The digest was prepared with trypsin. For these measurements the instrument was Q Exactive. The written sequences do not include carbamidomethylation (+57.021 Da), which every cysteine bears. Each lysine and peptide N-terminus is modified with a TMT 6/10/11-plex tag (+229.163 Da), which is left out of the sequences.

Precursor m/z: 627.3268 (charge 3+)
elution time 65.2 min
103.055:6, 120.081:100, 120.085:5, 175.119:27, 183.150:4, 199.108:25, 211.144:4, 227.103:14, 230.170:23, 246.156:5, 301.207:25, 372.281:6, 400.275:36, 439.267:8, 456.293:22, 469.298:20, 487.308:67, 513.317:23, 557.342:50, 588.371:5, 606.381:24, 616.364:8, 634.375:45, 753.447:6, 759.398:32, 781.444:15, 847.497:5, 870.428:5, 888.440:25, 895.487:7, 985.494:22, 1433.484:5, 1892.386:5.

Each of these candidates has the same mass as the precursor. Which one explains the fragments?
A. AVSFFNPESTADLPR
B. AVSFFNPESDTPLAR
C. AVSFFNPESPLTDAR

AVSFFNPESDTPLAR, labeled B. Matching the b and y ions to the spectrum gives 10 for A, 13 for B and 11 for C.

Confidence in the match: 0.99
Matched peaks: 120.08 Imm-F; 175.12 y1+; 183.15 int(PL-CO); 199.11 int(TP); 211.14 int(PL); 227.10 int(PE); 230.17 cleaved tag; 246.16 y2+; 301.21 b1+; 372.28 a2+; 400.28 b2+; 439.27 y4-NH3+; 456.29 y4+; 469.30 b3-H2O+; 487.31 b3+; 557.34 y5+; 606.38 a4+; 616.36 b4-H2O+; 634.38 b4+; 753.45 a5+; 759.40 y7+; 781.44 b5+; 870.43 y8-H2O+; 888.44 y8+; 895.49 b6+; 985.49 y9+